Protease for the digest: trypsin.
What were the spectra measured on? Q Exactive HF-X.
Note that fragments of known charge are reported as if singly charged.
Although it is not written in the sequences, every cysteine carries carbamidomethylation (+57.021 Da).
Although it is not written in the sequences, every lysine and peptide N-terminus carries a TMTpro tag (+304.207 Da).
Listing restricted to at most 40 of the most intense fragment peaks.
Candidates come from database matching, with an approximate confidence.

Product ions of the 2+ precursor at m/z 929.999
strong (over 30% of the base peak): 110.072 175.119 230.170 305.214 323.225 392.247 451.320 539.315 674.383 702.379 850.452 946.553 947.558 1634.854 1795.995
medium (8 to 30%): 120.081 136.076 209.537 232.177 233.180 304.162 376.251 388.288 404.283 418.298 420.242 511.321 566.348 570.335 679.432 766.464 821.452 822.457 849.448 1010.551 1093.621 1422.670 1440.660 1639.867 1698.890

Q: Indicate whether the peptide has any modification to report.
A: Yes: oxidation on M6.

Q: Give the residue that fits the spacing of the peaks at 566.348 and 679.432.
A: Gap of 113.084 observed, consistent with residue mass 113.084 for leucine or isoleucine (L/I).

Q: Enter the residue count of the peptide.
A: The peptide is 10 residues long.

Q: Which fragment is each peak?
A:
- 451.320: y1 +K
- 566.348: y2 +D
- 679.432: y3 +I
- 766.464: y4 +S
- 1010.551: y6 +PM(ox)
- 392.247: b1 +S
- 539.315: b2 +F
- 702.379: b3 +Y
- 849.448: b4 +F
- 946.553: y6-CH4SO
- 1093.621: y7-CH4SO
- 511.321: a2
- 674.383: a3
- 821.452: a4
- 120.081: F immonium
- 136.076: Y immonium
- 305.214: tag ion
- 947.558: y6-CH4SO isotope

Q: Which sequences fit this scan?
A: SFYFPM(ox)SIDK
How sure: 99%

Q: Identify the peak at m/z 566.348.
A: The m/z 566.348 peak is y2, meaning the last 2 residues (DK), charge 1+.

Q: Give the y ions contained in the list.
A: y1, y2, y3, y4 and y6.

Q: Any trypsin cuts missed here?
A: None present.